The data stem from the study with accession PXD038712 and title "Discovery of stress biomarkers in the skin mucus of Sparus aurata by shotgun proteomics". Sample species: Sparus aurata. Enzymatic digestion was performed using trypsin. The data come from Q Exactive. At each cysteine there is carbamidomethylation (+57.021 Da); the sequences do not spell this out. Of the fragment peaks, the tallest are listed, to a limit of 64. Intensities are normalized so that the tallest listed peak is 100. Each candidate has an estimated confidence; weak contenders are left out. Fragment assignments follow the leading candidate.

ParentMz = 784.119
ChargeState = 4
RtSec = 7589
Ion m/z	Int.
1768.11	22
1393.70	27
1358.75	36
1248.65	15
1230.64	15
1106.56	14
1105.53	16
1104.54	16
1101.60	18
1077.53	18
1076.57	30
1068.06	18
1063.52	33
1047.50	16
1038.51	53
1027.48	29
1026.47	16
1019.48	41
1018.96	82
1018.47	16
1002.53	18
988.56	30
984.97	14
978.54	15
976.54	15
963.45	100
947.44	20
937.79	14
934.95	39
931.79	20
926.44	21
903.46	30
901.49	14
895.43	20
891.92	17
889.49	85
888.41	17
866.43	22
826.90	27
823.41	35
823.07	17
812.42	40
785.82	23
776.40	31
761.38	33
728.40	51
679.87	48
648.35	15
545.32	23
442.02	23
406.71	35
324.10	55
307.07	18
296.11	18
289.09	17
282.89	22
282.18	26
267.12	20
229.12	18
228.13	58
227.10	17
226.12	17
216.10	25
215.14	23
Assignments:
296.11,a2
324.10,b2
648.35,y5
776.40,y6
823.07,y22³⁺
823.41,y22³⁺ M+1
866.43,y14²⁺
889.49,y7
926.44,y15-NH3²⁺
934.95,y15²⁺
988.56,y8
1019.48,y17-NH3²⁺
1063.52,y18²⁺
Putative peptide: YCQSQGGNLASVHSFDEQHVIQTMIQR
ID confidence: highly likely, 90%
Chemical formula: C132H205N41O44S2
Calculated mass: 3132.4506 Da
Matched intensity: 25%
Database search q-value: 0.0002
Protein's organism: Sparus aurata
Residues the ladder does not order: Y1-C2, Q3-Q5, G6-L9, A10-V12, S14-H19, T23-R27